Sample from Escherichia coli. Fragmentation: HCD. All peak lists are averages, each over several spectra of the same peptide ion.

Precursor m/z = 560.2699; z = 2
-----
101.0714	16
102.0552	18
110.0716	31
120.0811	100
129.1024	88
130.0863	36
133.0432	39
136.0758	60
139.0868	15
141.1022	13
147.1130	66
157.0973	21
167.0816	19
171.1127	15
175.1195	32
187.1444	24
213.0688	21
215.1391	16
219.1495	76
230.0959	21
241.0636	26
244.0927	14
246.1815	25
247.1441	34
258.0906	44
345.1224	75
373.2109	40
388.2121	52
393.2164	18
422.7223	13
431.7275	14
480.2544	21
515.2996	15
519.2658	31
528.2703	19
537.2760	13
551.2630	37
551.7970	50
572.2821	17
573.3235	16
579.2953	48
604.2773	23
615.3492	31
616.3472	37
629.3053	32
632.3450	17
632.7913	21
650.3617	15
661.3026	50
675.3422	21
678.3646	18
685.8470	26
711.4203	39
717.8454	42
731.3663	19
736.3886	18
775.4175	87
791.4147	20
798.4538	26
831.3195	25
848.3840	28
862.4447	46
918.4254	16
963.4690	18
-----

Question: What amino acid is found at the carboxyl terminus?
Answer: Lysine [K].

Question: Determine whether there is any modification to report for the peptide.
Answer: Yes, this peptide carries carbamidomethylation on C1 and oxidation on M7.

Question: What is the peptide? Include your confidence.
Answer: C(+57.02)PSPVWM(+15.99)VK (prob. 99%)

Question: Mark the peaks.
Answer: {"147.1130": "y1", "246.1815": "y2", "393.2164": "y3", "579.2953": "y4", "678.3646": "y5", "775.4175": "y6", "388.2121": "y6^2", "862.4447": "y7", "431.7275": "y7^2", "480.2544": "y8^2", "258.0906": "b2", "345.1224": "b3", "129.1024": "y1-H2O", "130.0863": "y1-NH3", "515.2996": "y4-CH4SO", "711.4203": "y6-CH4SO", "798.4538": "y7-CH4SO", "422.7223": "y7-H2O^2", "133.0432": "a1", "230.0959": "a2", "528.2703": "precursor-CH4SO^2", "551.2630": "precursor-H2O^2", "629.3053": "int PVWM(+15.99)V"}

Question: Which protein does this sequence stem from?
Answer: Universal stress protein E (uspE, P0AAC0), residues 138 to 146.

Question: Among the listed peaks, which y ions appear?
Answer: y1, y2, y3, y4, y5, y6, y7 and y8.

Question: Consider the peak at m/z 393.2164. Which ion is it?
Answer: Identity of m/z 393.2164: y3 - the last 3 residues (MVK), charge 1+.